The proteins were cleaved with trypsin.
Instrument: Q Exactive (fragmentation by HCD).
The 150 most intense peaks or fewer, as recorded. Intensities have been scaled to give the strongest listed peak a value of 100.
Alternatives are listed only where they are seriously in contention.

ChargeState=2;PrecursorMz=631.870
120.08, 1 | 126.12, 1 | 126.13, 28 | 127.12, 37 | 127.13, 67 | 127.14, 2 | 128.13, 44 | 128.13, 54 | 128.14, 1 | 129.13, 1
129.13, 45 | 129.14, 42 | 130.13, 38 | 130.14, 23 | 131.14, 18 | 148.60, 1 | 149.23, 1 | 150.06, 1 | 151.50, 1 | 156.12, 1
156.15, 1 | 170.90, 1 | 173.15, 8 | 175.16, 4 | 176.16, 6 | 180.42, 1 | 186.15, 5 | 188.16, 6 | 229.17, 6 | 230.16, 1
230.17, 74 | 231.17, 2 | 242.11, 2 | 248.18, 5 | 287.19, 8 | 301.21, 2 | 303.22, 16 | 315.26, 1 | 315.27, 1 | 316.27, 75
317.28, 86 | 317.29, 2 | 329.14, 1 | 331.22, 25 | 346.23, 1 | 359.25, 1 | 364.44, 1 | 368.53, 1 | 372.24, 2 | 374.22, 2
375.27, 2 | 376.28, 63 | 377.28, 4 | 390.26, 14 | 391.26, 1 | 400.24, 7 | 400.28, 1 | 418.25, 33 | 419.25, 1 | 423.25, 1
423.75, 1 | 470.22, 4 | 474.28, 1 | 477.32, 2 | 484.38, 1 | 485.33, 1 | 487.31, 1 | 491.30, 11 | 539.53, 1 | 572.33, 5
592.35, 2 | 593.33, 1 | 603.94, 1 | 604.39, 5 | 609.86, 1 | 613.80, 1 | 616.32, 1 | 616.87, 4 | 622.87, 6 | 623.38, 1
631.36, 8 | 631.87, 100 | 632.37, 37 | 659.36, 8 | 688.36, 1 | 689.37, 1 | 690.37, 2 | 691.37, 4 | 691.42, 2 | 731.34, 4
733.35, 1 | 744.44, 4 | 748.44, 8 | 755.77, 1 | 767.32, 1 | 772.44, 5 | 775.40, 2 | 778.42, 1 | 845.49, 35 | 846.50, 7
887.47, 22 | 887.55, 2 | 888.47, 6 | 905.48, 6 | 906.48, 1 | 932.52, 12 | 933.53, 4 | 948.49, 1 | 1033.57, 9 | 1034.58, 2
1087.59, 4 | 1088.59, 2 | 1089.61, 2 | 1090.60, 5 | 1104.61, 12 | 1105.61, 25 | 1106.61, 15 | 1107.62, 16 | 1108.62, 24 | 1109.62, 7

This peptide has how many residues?
A total of 8 residues.

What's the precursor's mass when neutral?
1261.725 Da; that is (m/z − 1.00728) times 2.

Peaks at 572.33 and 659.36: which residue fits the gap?
Observed difference: 87.03. Matching residue: serine (S). Residue mass: 87.03.

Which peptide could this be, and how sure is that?
(tmt)-TSPGSLDK(tmt) (prob. 0.99)

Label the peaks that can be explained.
126.12 = reporter ion, 126.13 = reporter ion, 127.12 = reporter ion, 127.13 = reporter ion, 127.14 = reporter ion, 128.13 = reporter ion, 128.13 = reporter ion, 128.14 = reporter ion, 129.13 = reporter ion, 129.13 = reporter ion, 129.14 = reporter ion, 130.13 = reporter ion, 130.14 = reporter ion, 131.14 = reporter ion, 230.17 = tag ion, 231.17 = tag ion 13C, 242.11 = int SPG, 303.22 = a1, 329.14 = int SPGS, 331.22 = b1, 359.25 = y1-NH3, 376.28 = y1, 377.28 = y1 13C, 390.26 = a2, 391.26 = a2 13C, 400.24 = b2-H2O, 418.25 = b2, 419.25 = b2 13C, 423.25 = y6(2+), 470.22 = int PGSLD, 474.28 = y2-NH3, 487.31 = a3, 491.30 = y2, 572.33 = b4, 604.39 = y3, 622.87 = precursor-H2O(2+), 631.36 = a5, 631.87 = precursor(2+), 632.37 = precursor(2+) 13C, 659.36 = b5, 691.42 = y4, 744.44 = a6, 748.44 = y5, 772.44 = b6, 845.49 = y6, 846.50 = y6 13C, 887.47 = b7, 888.47 = b7 13C, 932.52 = y7, 933.53 = y7 13C